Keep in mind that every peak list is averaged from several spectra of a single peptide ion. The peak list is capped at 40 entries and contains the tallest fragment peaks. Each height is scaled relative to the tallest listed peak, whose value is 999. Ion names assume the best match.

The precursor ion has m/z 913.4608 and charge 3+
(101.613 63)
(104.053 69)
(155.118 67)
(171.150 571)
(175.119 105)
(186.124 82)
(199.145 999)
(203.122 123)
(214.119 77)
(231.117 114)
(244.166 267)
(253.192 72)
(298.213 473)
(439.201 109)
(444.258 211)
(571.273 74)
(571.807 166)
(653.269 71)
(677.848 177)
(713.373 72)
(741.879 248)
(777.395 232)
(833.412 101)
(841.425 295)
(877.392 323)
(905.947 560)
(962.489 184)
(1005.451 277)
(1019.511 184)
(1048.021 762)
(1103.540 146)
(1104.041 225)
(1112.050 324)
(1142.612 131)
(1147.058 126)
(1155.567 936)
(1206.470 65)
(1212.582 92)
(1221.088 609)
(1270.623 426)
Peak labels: 175.119 -> y(1) +R, 444.258 -> y(4) +PAT, 1142.612 -> y(9), 571.807 -> y(9)^2, 677.848 -> y(11)^2 +PD, 713.373 -> y(12)^2 +A, 741.879 -> y(13)^2 +G, 777.395 -> y(14)^2 +A, 841.425 -> y(15)^2 +Q, 905.947 -> y(16)^2 +E, 962.489 -> y(17)^2 +I, 1019.511 -> y(18)^2 +N, 1048.021 -> y(19)^2 +G, 1112.050 -> y(20)^2 +Q, 1155.567 -> y(21)^2 +S, 1221.088 -> y(22)^2 +M, 1270.623 -> y(23)^2 +V, 199.145 -> b(2) +VV, 298.213 -> b(3) +V, 214.119 -> y(4)-NH3^2, 1103.540 -> y(20)-NH3^2, 1147.058 -> y(21)-NH3^2, 1212.582 -> y(22)-NH3^2, 171.150 -> a(2), 203.122 -> int VM-CO, 231.117 -> int VM, 104.053 -> imm M, 1104.041 -> y(20)-NH3^2 iso1
Call: VVVMSQGNIEQAGAPDQVWREPATR (0.99)
Modified residues: none
Formula: C117H188N36O38S
Calculated mass: 2737.3606 Da
Order taken from the database: P15-D16, Q17-E21, P22-T24

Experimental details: Organism: Escherichia coli. Fragmented by HCD.